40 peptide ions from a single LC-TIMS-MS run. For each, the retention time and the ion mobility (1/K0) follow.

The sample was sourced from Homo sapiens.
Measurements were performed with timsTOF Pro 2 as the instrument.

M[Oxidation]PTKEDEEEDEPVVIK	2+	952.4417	42.5	1.152
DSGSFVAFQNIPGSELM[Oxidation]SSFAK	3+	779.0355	89.8	0.924
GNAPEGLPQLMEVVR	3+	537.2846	82.7	0.824
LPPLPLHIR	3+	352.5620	65.9	0.745
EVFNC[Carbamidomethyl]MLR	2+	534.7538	58.1	0.899
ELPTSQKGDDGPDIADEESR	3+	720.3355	45.6	0.896
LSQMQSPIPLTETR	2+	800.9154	65.9	1.070
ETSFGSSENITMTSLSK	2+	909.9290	64.1	1.137
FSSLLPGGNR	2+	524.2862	56.3	0.858
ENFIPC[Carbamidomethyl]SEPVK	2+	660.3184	56.3	0.974
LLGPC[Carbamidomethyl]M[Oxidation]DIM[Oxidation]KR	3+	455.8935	40.1	0.767
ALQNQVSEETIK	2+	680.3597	44.0	0.979
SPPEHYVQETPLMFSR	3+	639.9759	63.0	0.855
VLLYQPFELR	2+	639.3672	81.7	0.979
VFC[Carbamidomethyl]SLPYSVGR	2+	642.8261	63.0	0.955
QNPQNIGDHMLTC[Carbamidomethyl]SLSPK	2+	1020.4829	58.8	1.203
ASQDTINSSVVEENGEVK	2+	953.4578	50.6	1.144
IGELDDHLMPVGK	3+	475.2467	61.2	0.852
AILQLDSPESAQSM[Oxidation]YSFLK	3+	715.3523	83.2	0.900
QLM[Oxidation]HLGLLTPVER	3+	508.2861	62.0	0.865
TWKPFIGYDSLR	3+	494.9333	69.4	0.871
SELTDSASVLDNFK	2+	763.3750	74.2	1.057
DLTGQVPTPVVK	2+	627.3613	61.2	0.951
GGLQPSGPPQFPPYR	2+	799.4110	65.6	1.071
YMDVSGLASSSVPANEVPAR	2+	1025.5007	69.6	1.184
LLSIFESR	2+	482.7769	68.5	0.856
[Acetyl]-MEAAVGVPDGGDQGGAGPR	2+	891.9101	66.4	1.115
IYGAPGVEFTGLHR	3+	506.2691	63.1	0.872
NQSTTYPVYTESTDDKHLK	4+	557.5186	40.4	0.854
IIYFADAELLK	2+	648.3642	83.3	0.984
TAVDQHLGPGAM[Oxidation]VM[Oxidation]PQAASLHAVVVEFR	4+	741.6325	73.4	1.013
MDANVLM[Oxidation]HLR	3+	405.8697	55.7	0.765
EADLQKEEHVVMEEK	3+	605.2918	47.2	0.914
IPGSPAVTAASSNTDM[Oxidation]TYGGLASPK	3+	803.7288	61.5	1.064
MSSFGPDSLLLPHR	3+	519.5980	72.7	0.831
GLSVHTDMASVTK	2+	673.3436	46.2	0.985
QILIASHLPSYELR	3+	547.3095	70.3	0.863
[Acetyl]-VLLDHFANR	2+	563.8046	77.5	0.920
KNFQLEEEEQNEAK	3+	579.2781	36.8	0.858
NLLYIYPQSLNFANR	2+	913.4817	88.2	1.152